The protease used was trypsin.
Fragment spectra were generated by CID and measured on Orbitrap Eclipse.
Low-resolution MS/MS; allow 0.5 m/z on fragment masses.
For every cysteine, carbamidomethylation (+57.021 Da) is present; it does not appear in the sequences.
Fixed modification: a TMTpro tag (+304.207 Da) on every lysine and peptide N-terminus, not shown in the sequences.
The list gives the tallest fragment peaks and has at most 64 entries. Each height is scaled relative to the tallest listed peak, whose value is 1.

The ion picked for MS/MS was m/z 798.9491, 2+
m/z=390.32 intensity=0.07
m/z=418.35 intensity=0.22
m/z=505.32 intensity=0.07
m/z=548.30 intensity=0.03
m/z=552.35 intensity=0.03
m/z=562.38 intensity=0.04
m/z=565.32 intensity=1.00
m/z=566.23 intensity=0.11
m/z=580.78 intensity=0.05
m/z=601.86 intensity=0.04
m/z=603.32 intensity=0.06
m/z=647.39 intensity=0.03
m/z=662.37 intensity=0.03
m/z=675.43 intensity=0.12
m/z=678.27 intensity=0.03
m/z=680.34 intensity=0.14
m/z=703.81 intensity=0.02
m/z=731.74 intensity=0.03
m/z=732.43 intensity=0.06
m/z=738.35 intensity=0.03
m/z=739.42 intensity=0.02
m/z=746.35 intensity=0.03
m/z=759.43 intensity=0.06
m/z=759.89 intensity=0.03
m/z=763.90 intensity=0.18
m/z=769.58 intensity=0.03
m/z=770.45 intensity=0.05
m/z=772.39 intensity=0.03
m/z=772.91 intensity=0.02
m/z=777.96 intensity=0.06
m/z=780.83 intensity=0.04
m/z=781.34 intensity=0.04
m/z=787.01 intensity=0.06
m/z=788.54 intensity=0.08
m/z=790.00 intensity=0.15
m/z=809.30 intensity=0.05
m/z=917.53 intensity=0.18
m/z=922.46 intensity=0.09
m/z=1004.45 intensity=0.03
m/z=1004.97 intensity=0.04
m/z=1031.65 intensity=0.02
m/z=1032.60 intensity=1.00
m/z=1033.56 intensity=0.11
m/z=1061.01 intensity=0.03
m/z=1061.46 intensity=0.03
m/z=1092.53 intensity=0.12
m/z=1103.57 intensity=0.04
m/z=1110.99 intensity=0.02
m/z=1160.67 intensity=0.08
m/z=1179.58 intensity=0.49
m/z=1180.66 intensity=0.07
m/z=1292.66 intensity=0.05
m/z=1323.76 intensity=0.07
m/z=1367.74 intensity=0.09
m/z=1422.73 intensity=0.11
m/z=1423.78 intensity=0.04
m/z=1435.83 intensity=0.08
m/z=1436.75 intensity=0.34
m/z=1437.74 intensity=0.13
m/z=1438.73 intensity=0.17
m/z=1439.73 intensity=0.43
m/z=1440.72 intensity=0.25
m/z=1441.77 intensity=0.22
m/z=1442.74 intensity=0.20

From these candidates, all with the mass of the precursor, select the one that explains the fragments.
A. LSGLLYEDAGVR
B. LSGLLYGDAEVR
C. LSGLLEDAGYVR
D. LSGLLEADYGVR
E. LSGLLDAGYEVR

C, which is LSGLLEDAGYVR. Ion matches (b and y): 11 for A, 11 for B, 17 for C, 14 for D and 13 for E.

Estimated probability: 99%
Explained peaks:
- 565.32: y5
- 680.34: y6
- 809.30: y7
- 922.46: y8
- 1092.53: y10
- 1179.58: y11
- 418.35: b1
- 505.32: b2
- 562.38: b3
- 675.43: b4
- 788.54: b5
- 917.53: b6
- 1032.60: b7
- 1103.57: b8
- 1160.67: b9
- 1323.76: b10
- 1422.73: b11
- 548.30: y5-NH3
- 662.37: y6-H2O
- 770.45: b5-H2O
- 390.32: a1
- 647.39: a4
- 790.00: precursor-H2O++
- 566.23: y5 isotope
- 1033.56: b7 isotope
- 1180.66: y11 isotope
- 1423.78: b11 isotope